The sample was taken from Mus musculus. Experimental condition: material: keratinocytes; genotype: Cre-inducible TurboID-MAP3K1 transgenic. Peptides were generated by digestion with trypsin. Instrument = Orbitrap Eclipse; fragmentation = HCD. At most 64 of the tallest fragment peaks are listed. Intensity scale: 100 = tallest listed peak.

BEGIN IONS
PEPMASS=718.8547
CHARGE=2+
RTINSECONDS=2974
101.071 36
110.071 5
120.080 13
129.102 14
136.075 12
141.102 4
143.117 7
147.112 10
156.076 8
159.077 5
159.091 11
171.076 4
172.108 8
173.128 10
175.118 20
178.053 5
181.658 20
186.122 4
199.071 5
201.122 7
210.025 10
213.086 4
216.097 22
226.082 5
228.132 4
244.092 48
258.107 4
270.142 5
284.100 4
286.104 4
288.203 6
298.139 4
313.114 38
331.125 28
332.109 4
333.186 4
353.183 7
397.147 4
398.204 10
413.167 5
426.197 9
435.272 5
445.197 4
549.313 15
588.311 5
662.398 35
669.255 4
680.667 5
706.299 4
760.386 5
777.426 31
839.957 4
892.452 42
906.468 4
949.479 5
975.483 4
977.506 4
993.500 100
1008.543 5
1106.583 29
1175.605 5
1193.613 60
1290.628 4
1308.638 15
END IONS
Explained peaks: a1 101.071, immonium F 120.080, int. SL-CO 173.128, y1 175.118, int. SL 201.122, a2 216.097, b2-H2O 226.082, int. IN 228.132, b2 244.092, y2 288.203, b3-H2O 313.114, b3 331.125, int. TDD 332.109, b4-H2O 426.197, y3 435.272, y4 549.313, y10-H2O²⁺ 588.311, y5 662.398, y6 777.426, y7 892.452, y8-H2O 975.483, y8 993.500, y9 1106.583, y10-H2O 1175.605, y10 1193.613, y11-H2O 1290.628, y11 1308.638
ID: [Carbamidomethyl]-ADSLTDDINFLR
Confidence: moderate, 75%
Also possible: AD[Carbamidomethyl]SLTDDINFLR (very low, 10%)
Positional isomers that this scan does not fully resolve.
Observed mass: 1435.695 Da